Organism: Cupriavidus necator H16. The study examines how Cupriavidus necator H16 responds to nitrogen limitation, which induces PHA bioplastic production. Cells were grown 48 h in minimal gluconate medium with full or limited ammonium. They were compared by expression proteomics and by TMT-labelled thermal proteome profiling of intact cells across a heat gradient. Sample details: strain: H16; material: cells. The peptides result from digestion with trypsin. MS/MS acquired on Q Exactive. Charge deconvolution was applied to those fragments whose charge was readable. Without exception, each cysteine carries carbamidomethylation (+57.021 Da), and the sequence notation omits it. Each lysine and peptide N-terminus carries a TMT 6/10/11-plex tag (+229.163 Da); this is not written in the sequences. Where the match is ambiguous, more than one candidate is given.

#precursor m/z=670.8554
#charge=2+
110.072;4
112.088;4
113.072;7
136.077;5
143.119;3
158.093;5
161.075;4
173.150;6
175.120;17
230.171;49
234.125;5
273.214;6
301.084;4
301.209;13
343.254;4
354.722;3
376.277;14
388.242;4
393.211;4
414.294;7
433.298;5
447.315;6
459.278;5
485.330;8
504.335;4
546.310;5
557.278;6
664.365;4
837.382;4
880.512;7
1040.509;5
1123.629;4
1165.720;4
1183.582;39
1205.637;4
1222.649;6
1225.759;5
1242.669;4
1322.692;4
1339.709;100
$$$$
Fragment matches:
cleaved tag: 230.171
a1: 273.214
b1: 301.209
y1: 376.277
b2: 388.242
y2: 433.298
b3: 459.278
y3: 504.335
b4: 546.310
y4: 664.365
b6: 837.382
y8: 1040.509
Candidate: ASASMCAGK
Confidence in the match: near certain, 99%
Modifications: only the fixed ones | Molecular formula: C49[13C]8H99N13[15N]2O17S2 | Mass error: -2.3 ppm | Cleavages seen: 8 of 8 | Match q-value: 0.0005 | Residues the ladder does not order: none